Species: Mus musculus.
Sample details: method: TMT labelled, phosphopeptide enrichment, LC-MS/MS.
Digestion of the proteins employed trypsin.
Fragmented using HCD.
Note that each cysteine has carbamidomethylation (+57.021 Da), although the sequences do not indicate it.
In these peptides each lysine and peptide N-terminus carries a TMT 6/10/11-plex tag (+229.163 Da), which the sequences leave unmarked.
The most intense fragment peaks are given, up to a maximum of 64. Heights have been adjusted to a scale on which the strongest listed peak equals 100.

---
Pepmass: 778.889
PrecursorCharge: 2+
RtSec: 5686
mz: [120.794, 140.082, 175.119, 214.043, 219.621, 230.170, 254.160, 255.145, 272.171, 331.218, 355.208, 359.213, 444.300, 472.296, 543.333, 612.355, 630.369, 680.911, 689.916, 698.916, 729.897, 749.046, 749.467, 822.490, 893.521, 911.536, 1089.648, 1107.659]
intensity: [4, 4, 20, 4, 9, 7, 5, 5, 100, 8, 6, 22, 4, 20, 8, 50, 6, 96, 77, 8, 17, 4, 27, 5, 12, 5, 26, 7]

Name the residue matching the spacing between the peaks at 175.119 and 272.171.
The gap amounts to 97.052; the matching residue is proline (P) at residue mass 97.053.

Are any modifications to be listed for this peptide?
Yes, the following: phosphorylation on S4 and phosphorylation on T9.

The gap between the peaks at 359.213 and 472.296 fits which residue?
For a gap of 113.083, the match is leucine or isoleucine (L/I), with residue mass 113.084.

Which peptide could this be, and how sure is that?
ELAS[Phospho]PLALT[Phospho]PR - 99%

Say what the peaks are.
{"175.119": "y1", "230.170": "whole tag", "254.160": "y2-H2O", "255.145": "y2-NH3", "272.171": "y2", "331.218": "a1", "355.208": "y3-H3PO4", "359.213": "b1", "444.300": "a2", "472.296": "b2", "543.333": "b3", "612.355": "b4-H3PO4", "729.897": "parent-H3PO4²⁺", "749.467": "y7-H3PO4", "822.490": "b6-H3PO4", "893.521": "b7-H3PO4"}